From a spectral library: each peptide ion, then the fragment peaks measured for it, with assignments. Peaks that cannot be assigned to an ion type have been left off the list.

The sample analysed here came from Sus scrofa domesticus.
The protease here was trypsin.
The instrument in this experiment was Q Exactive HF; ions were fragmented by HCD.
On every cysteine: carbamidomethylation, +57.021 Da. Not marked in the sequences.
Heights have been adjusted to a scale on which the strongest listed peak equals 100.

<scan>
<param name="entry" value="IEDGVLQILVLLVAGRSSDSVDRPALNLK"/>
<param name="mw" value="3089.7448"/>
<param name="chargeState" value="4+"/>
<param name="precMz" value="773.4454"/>
<m_z>213.160 214.156 215.139 225.123 227.175 242.150 243.133 272.124 302.099 326.245 355.233 358.160 385.207 401.166 406.263 415.181 486.258 496.243 514.256 556.824 704.069 704.408 741.765 779.455 807.941 811.516 822.152 843.445 843.953 859.841 892.992 949.526 950.216 997.560 1006.069 1055.606 1103.629 1112.144 1160.171 1168.687 1224.212 1232.719 1280.746 1289.259</m_z>
<h>7 9 67 7 11 46 37 47 16 9 22 15 20 16 10 12 26 12 12 18 7 14 23 21 11 32 15 16 18 41 27 48 13 8 69 53 14 100 12 78 14 42 8 30</h>
<annotation>"int(VL)" "int(LQ-CO)" "a2+" "b2-H2O+" "int(IL)" "int(LQ)" "b2+" "int(DGV)" "int(EDG)" "int(ILV)" "int(LQI)" "b3+" "int(DGVL)" "int(EDGV)" "y7++" "b4+" "a5+" "b5-H2O+" "b5+" "y10++" "y20+++" "y20+++ isotope" "y21+++" "y22+++" "y15++" "y7+" "y23+++" "y16++" "y16++ isotope" "y24+++" "y17++" "y18++" "y27+++" "y19-NH3++" "y19++" "y20++" "y21-NH3++" "y21++" "y22-NH3++" "y22++" "y23-NH3++" "y23++" "y24-NH3++" "y24++"</annotation>
</scan>
Posterior probability: 99%

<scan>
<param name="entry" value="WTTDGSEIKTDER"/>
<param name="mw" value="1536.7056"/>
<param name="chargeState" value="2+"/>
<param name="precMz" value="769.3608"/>
<m_z>159.092 175.119 217.082 256.094 260.139 270.124 274.103 288.135 304.162 371.171 419.191 504.210 517.760 520.236 575.273 616.791 625.797 648.332 676.321 760.352 760.848 761.409 890.461 977.490 1034.512 1149.539 1233.556 1234.556 1250.587 1351.636</m_z>
<h>41 23 4 3 14 7 4 13 100 7 5 3 12 16 8 6 23 20 17 4 14 11 11 9 29 19 3 9 32 12</h>
<annotation>"W immonium" "y1+" "int(TD)" "int(TDG-H2O)" "a2+" "b2-H2O+" "int(TDG)" "b2+" "y2+" "b3-H2O+" "y3+" "b4+" "y9++" "y4+" "y10++" "y11-H2O++" "y11++" "y5+" "y12++" "parent-H2O++" "parent-NH3++" "y6+" "y7+" "y8+" "y9+" "y10+" "y11-NH3+" "b11+" "y11+" "y12+"</annotation>
</scan>
Posterior probability: 99%